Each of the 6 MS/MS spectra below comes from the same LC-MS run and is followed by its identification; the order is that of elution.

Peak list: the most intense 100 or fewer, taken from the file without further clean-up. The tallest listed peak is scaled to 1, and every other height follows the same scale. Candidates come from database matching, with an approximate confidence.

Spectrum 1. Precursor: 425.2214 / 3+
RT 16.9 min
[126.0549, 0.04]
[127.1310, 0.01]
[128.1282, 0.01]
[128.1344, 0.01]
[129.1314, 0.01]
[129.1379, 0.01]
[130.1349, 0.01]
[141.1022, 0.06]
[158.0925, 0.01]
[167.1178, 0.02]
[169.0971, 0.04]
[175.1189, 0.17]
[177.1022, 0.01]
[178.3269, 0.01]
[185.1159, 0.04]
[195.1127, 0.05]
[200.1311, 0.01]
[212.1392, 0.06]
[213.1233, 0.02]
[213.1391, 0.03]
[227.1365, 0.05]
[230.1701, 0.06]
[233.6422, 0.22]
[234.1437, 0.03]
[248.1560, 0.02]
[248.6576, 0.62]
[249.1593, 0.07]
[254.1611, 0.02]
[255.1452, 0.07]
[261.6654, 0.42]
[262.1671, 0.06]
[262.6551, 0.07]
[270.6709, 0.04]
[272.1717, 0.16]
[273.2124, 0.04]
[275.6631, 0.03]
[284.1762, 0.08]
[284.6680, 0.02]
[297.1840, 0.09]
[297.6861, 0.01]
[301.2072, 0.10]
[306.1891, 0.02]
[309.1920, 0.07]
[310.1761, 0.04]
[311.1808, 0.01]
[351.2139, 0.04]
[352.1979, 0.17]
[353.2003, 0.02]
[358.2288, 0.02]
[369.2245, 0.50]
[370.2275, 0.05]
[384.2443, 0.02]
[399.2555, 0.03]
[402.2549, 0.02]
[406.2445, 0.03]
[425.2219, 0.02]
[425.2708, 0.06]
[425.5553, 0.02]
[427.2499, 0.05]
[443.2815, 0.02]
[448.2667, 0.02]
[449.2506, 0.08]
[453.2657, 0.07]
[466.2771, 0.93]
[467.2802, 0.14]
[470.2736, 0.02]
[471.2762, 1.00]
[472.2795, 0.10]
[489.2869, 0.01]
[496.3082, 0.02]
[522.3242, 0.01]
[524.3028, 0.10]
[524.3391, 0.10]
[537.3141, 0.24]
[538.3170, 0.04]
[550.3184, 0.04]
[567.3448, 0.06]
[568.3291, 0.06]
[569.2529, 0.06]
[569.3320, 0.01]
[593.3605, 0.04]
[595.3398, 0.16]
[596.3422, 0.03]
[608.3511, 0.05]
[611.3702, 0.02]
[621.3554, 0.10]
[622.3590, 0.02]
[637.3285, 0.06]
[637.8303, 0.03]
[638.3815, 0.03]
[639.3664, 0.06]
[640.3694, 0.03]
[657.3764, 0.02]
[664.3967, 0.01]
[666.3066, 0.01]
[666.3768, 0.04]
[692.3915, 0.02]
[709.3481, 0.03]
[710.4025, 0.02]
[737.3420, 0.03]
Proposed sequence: [TMT6plex]-ATS[Phospho]PAAPPPR [very likely, 95%]
Formula: C50[13C]4H90N14[15N]O18P | Calculated mass: 1272.6430 Da | Precursor mass error: -0.5 ppm | Explained intensity: 62% | From protein: Synemin (Synm, Q70IV5) | Protein positions: 170-179
Matched peaks:
471.2762  b3-H3PO4+
466.2771  y4+
369.2245  y3+
537.3141  y5+
233.6422  y4++
175.1189  y1+
352.1979  y3-NH3+
272.1717  y2+
467.2802  y4+ isotope
472.2795  b3-H3PO4+ isotope
301.2072  b1+
449.2506  y4-NH3+
255.1452  y2-NH3+
639.3664  b5-H3PO4+
568.3291  b4-H3PO4+
141.1022  internal-PA-CO
637.3285  parent++
569.2529  b3+
230.1701  tag ion
608.3511  y6+
195.1127  internal-PP
370.2275  y3+ isotope
351.2139  y3-H2O+
185.1159  y3++
538.3170  y5+ isotope
169.0971  internal-PA
273.2124  a1+
637.8303  parent++ isotope
737.3420  b5+
709.3481  a5+
234.1437  y4++ isotope
640.3694  b5-H3PO4+ isotope
402.2549  b2+
425.2219  parent+++
710.4025  b6-H3PO4+
167.1178  internal-PP-CO
448.2667  y4-H2O+
353.2003  y3-NH3+ isotope
425.5553  parent+++ isotope
384.2443  b2-H2O+
254.1611  y2-H2O+
569.3320  b4-H3PO4+ isotope
128.1282  tag reporter
127.1310  tag reporter
130.1349  tag reporter
666.3066  b4+
129.1314  tag reporter
128.1344  tag reporter
129.1379  tag reporter
158.0925  y1-NH3+

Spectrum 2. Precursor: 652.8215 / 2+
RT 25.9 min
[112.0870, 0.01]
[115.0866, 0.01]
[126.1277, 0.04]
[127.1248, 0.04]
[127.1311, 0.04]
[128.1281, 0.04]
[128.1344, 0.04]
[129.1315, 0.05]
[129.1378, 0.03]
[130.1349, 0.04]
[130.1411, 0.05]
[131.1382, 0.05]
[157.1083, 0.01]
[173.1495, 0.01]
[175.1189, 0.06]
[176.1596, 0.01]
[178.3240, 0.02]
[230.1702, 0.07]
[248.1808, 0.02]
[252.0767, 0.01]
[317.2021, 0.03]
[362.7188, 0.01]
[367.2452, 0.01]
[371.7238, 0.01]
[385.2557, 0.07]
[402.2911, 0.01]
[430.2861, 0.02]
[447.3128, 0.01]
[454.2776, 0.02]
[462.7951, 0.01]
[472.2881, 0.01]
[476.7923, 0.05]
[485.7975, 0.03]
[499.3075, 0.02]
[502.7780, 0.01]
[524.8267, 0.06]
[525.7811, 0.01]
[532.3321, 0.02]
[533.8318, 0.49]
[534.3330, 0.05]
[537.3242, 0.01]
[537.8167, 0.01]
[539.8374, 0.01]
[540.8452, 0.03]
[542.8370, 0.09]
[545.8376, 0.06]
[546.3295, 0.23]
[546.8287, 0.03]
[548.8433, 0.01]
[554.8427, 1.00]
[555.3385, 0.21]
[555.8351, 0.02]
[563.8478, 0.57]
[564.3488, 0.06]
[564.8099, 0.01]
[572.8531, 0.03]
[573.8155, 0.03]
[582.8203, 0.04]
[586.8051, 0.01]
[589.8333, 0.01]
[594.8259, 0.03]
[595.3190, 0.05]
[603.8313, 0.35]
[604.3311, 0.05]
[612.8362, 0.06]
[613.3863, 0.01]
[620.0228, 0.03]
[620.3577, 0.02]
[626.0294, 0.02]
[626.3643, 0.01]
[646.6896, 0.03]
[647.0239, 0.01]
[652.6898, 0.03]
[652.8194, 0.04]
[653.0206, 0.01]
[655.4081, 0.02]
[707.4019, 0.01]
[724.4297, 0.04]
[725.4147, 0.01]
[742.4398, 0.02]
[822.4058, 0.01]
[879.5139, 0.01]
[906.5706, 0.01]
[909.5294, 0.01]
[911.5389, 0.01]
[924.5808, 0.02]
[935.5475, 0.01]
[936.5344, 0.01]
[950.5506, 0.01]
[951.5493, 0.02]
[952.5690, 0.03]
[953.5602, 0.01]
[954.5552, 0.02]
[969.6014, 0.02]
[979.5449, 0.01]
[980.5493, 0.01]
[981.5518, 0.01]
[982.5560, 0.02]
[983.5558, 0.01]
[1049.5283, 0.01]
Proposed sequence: [TMT6plex]-SLS[Phospho]RS[Phospho]PIR [very likely, 90%]
Formula: C46[13C]4H92N15[15N]O20P2 | Calculated mass: 1303.6254 Da | Precursor mass error: +2.4 ppm | Explained intensity: 23% | From protein: Titin (Ttn, A2ASS6) | Protein positions: 1411-1418
Matched peaks:
603.8313  parent-H3PO4++
385.2557  y3+
230.1702  tag ion
175.1189  y1+
129.1315  tag reporter
131.1382  tag reporter
130.1411  tag reporter
604.3311  parent-H3PO4++ isotope
128.1281  tag reporter
127.1311  tag reporter
127.1248  tag reporter
128.1344  tag reporter
126.1277  tag reporter
652.8194  parent++
130.1349  tag reporter
129.1378  tag reporter
317.2021  b1+
454.2776  y4-H3PO4+
499.3075  b3-H3PO4+
430.2861  b2+
655.4081  b4-H3PO4+
367.2452  y3-H2O+
112.0870  Imm-R-NH3
157.1083  y1-H2O+
822.4058  b5-H3PO4+
402.2911  a2+

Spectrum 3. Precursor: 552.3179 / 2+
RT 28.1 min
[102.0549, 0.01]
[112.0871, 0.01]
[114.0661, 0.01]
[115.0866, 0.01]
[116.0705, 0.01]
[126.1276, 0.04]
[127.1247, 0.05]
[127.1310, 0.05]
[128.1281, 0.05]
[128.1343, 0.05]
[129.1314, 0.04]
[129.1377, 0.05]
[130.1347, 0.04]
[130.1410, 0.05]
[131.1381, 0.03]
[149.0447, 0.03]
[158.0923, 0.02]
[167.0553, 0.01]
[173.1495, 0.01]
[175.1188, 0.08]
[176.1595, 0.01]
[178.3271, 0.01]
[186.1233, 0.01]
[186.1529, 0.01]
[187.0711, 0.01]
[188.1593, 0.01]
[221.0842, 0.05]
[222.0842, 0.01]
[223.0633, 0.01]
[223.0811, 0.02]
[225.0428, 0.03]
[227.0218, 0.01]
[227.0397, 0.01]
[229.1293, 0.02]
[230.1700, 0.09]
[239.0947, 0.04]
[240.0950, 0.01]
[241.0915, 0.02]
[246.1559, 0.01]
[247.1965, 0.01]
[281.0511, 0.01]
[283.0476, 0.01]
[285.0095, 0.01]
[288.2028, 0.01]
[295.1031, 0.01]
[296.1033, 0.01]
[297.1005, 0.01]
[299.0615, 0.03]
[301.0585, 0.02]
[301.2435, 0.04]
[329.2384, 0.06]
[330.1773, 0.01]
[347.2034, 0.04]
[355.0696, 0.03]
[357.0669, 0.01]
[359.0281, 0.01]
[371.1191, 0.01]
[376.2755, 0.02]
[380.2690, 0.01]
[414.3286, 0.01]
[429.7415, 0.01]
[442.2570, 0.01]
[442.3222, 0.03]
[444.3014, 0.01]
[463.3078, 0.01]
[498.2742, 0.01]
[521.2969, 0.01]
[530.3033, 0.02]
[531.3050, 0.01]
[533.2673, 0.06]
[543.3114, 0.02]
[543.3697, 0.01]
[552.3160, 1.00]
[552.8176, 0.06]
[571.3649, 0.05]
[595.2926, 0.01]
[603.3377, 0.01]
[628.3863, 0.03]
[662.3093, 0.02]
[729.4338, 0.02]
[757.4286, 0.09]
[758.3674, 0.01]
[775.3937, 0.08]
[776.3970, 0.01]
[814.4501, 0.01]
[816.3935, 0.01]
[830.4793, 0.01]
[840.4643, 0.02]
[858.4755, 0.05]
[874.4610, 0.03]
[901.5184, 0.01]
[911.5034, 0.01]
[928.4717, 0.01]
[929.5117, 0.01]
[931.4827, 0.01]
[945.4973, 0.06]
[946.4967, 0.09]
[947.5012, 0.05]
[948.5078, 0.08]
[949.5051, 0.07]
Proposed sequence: [TMT6plex]-VLEGETAR [near certain, 99%]
Formula: C44[13C]4H83N12[15N]O16 | Calculated mass: 1102.6185 Da | Precursor mass error: +2.5 ppm | Explained intensity: 71% | From protein: Titin (Ttn, A2ASS6) | Protein positions: 1858-1865
Matched peaks:
552.3160  parent++
230.1700  tag ion
757.4286  b5+
775.3937  y7+
175.1188  y1+
552.8176  parent++ isotope
329.2384  b1+
533.2673  y5+
127.1310  tag reporter
130.1410  tag reporter
128.1281  tag reporter
128.1343  tag reporter
129.1377  tag reporter
127.1247  tag reporter
858.4755  b6+
571.3649  b3+
126.1276  tag reporter
130.1347  tag reporter
129.1314  tag reporter
301.2435  a1+
347.2034  y3+
131.1381  tag reporter
628.3863  b4+
442.3222  b2+
158.0923  y1-NH3+
729.4338  a5+
840.4643  b6-H2O+
662.3093  y6+
543.3114  parent-H2O++
229.1293  y2-NH3+
929.5117  b7+
246.1559  y2+
330.1773  y3-NH3+
102.0549  Imm-E
830.4793  a6+
911.5034  b7-H2O+
776.3970  y7+ isotope
187.0711  internal-EG
543.3697  a3+
901.5184  a7+
112.0871  Imm-R-NH3
414.3286  a2+
758.3674  y7-NH3+

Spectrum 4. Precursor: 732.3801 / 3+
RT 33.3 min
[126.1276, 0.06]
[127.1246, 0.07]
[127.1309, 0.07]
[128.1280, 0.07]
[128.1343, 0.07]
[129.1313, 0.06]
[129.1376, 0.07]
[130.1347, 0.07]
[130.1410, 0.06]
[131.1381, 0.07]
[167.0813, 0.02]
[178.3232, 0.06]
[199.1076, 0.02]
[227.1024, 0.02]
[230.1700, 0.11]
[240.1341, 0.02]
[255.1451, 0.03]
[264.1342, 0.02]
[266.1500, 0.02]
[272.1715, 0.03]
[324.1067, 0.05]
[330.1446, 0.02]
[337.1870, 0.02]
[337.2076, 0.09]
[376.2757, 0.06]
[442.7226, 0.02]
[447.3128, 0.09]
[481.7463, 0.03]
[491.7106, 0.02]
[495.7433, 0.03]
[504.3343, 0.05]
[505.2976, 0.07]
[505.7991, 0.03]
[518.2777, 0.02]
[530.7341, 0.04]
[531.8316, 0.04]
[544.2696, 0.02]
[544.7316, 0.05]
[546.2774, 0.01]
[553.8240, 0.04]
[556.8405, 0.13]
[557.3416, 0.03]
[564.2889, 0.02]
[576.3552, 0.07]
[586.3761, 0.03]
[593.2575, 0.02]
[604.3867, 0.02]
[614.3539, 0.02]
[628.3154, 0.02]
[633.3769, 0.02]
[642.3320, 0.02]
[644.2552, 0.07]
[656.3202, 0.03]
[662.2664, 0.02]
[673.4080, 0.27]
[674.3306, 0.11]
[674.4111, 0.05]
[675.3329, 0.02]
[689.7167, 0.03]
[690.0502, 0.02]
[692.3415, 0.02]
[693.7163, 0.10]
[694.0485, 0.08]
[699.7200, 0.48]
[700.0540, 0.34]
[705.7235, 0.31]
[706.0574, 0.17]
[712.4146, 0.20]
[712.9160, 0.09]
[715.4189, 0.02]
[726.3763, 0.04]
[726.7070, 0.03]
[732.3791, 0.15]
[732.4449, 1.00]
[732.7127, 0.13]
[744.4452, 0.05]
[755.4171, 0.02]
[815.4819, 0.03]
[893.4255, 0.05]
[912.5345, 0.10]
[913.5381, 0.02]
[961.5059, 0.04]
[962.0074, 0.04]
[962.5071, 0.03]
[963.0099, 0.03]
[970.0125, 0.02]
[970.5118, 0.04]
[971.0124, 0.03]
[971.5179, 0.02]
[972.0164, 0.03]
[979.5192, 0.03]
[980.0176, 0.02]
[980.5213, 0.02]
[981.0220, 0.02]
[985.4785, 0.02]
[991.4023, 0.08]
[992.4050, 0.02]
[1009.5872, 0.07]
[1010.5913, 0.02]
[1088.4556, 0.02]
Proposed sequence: [TMT6plex]-SNSSS[Phospho]PVDK[TMT6plex]LNQQPR [near certain, 99%]
Formula: C83[13C]8H154N25[15N]2O33P | Calculated mass: 2194.1149 Da | Precursor mass error: +1.6 ppm | Explained intensity: 40% | From protein: Vasculin (Gpbp1, Q6NXH3) | Protein positions: 272-286
Matched peaks:
699.7200  parent-H3PO4+++
700.0540  parent-H3PO4+++ isotope
712.4146  y10++
732.3791  parent+++
556.8405  y7++
732.7127  parent+++ isotope
674.3306  b5-H3PO4+
230.1700  tag ion
712.9160  y10++ isotope
128.1343  tag reporter
127.1246  tag reporter
131.1381  tag reporter
128.1280  tag reporter
127.1309  tag reporter
129.1376  tag reporter
130.1347  tag reporter
126.1276  tag reporter
130.1410  tag reporter
129.1313  tag reporter
726.3763  parent-H2O+++
586.3761  internal-DK[TMT6plex]L
557.3416  y7++ isotope
272.1715  y2+
255.1451  y2-NH3+
726.7070  parent-H2O+++ isotope
518.2777  b3+
614.3539  y8++
985.4785  b8-H3PO4+
755.4171  y6+
642.3320  y5+
675.3329  b5-H3PO4+ isotope

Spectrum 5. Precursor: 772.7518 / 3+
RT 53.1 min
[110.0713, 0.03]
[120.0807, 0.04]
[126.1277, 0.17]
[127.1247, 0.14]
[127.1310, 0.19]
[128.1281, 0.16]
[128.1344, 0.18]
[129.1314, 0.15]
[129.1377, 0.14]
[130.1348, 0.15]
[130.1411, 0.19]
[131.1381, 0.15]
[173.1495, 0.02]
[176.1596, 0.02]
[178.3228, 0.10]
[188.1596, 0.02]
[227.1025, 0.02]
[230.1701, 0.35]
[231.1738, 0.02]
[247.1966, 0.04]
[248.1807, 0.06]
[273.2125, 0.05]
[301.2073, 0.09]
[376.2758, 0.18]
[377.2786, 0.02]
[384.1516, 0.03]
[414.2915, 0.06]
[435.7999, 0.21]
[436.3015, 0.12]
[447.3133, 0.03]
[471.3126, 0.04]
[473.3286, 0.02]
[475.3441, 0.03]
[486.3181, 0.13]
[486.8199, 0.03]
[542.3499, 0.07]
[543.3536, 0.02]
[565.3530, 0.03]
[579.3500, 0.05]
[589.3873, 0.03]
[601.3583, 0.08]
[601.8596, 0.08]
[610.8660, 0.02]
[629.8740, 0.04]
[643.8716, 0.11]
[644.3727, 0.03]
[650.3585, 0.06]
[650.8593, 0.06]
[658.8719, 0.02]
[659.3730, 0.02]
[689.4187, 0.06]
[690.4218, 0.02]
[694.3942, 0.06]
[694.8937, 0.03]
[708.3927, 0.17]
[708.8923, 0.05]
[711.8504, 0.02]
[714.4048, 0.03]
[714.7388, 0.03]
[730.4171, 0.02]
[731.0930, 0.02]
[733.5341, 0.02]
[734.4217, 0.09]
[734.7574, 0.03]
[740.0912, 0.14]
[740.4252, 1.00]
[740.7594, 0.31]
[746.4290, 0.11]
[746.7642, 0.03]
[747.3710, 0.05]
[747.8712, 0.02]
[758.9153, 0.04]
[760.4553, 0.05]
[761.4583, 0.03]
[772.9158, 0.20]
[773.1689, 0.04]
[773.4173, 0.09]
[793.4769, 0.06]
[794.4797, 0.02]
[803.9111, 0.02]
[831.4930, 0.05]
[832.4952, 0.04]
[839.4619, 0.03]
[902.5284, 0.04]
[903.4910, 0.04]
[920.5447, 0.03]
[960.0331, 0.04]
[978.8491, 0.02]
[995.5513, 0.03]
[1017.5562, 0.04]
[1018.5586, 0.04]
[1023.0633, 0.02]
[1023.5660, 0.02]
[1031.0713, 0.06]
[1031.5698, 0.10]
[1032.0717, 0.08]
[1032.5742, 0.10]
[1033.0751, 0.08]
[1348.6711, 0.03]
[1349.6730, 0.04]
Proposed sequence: [TMT6plex]-AIGAFAAADS[Phospho]FDHK[TMT6plex]K[TMT6plex] [near certain, 99%]
Formula: C94[13C]12H166N22[15N]3O30P | Calculated mass: 2315.2284 Da | Precursor mass error: +2.2 ppm | Explained intensity: 48% | From protein: Parvalbumin alpha (Pvalb, P32848) | Protein positions: 15-29
Matched peaks:
230.1701  tag ion
435.7999  y3++
130.1411  tag reporter
127.1310  tag reporter
128.1344  tag reporter
376.2758  y1+
126.1277  tag reporter
128.1281  tag reporter
131.1381  tag reporter
129.1314  tag reporter
130.1348  tag reporter
127.1247  tag reporter
129.1377  tag reporter
740.0912  parent-H3PO4+++
436.3015  y3++ isotope
301.2073  b1+
601.8596  y6-H3PO4++ isotope
601.3583  y6-H3PO4++
542.3499  b4+
694.3942  y8-H3PO4++
414.2915  b2+
689.4187  b5+
760.4553  b6+
273.2125  a1+
831.4930  b7+
902.5284  b8+
1017.5562  b9+
1018.5586  b9+ isotope
832.4952  b7+ isotope
471.3126  b3+
1349.6730  b12-H3PO4+ isotope
120.0807  Imm-F
110.0713  Imm-H
694.8937  y8-H3PO4++ isotope
1348.6711  b12-H3PO4+
761.4583  b6+ isotope
231.1738  tag ion isotope
690.4218  b5+ isotope
543.3536  b4+ isotope
658.8719  y7-H3PO4++
659.3730  y7-H3PO4++ isotope
733.5341  y2+
377.2786  y1+ isotope

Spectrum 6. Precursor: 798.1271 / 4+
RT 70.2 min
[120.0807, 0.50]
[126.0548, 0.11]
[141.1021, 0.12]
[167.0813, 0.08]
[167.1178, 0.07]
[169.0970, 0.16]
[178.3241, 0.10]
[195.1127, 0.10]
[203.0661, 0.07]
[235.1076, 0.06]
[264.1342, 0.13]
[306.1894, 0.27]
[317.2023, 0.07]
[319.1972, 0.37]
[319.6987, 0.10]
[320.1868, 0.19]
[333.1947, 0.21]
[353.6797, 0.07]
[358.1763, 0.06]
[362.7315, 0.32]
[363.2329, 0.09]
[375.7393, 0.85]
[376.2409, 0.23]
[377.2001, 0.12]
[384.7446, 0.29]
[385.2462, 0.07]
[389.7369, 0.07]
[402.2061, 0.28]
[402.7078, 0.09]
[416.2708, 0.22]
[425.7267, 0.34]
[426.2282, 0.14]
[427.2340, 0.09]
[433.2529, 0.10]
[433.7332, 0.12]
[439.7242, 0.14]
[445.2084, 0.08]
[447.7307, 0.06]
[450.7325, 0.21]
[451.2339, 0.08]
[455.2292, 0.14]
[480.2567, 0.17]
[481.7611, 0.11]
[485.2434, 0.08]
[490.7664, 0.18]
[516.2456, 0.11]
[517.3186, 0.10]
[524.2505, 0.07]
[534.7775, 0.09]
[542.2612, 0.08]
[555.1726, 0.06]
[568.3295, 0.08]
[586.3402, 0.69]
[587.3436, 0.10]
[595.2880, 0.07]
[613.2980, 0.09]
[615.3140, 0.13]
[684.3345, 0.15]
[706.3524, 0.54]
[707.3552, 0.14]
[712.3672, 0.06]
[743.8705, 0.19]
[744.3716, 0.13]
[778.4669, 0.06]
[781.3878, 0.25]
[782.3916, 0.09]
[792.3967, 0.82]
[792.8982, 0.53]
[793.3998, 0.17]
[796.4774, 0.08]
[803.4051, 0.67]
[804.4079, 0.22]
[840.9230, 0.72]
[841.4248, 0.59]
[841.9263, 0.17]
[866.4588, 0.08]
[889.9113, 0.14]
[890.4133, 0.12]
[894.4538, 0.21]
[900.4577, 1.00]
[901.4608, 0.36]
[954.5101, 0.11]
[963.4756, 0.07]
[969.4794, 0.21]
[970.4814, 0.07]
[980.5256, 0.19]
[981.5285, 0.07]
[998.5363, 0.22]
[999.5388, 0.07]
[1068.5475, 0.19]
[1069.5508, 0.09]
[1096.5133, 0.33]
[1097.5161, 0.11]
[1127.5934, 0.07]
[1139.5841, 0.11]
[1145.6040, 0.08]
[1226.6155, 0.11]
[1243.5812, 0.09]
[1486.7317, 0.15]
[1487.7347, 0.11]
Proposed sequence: [TMT6plex]-SVTS[Phospho]PISDFPAPPPYSAVS[Phospho]PPPEAFSR [near certain, 98%]
Formula: C137[13C]4H212N31[15N]O48P2 | Calculated mass: 3188.4712 Da | Precursor mass error: +2.5 ppm | Explained intensity: 68% | From protein: Synaptopodin-2 (Synpo2, Q91YE8) | Protein positions: 600-626
Matched peaks:
900.4577  y8+
792.3967  y15-H3PO4++
840.9230  y16-H3PO4++
586.3402  b4-H3PO4+
803.4051  y7+
841.4248  y16-H3PO4++ isotope
706.3524  y6+
792.8982  y15-H3PO4++ isotope
120.0807  Imm-F
901.4608  y8+ isotope
1096.5133  b8+
402.2061  y7++
804.4079  y7+ isotope
416.2708  b2+
998.5363  b8-H3PO4+
450.7325  y8++
969.4794  y9-H3PO4+
894.4538  b6+
1068.5475  y10-H3PO4+
743.8705  y14-H3PO4++
793.3998  y15-H3PO4++ 2nd isotope
480.2567  y4+
841.9263  y16-H3PO4++ 2nd isotope
169.0970  internal-PA
1486.7317  y14-H3PO4+
889.9113  y16++
707.3552  y6+ isotope
455.2292  internal-PPPY
744.3716  y14-H3PO4++ isotope
615.3140  internal-PPYSAV
141.1021  internal-PA-CO
890.4133  y16++ isotope
1097.5161  b8+ isotope
516.2456  internal-PPYSA
1226.6155  y12-H3PO4+
1487.7347  y14-H3PO4+ isotope
1139.5841  y11-H3PO4+
587.3436  b4-H3PO4+ isotope
517.3186  b3+
195.1127  internal-PP
402.7078  y7++ isotope
1243.5812  b9+
613.2980  internal-PPPYSA
1069.5508  y10-H3PO4+ isotope
534.7775  y10-H3PO4++
485.2434  y9-H3PO4++
451.2339  y8++ isotope
542.2612  internal-PPPYS
866.4588  a6+
1145.6040  b9-H3PO4+
796.4774  b6-H3PO4+
445.2084  internal-PPYS
970.4814  y9-H3PO4+ isotope
999.5388  b8-H3PO4+ isotope
203.0661  internal-SD
317.2023  b1+
963.4756  b7-H2O+
353.6797  y6++
167.1178  internal-PP-CO
358.1763  internal-PPY
235.1076  internal-FS

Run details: Sampled organism(s): Mus musculus. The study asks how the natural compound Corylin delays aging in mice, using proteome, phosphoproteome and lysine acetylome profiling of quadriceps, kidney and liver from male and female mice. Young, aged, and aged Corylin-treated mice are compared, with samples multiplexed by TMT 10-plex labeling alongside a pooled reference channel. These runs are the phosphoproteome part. Conditions of this sample: strain: C57BL/6J; material: quadriceps muscle; extract: TiO2 phosphopeptide enrichment (acetyl-lysine flow-through); sex: male; mixed groups: young, aged, aged + Corylin, pooled reference. Enzymatic digestion was performed using trypsin. Analysis was carried out on Orbitrap Fusion Lumos.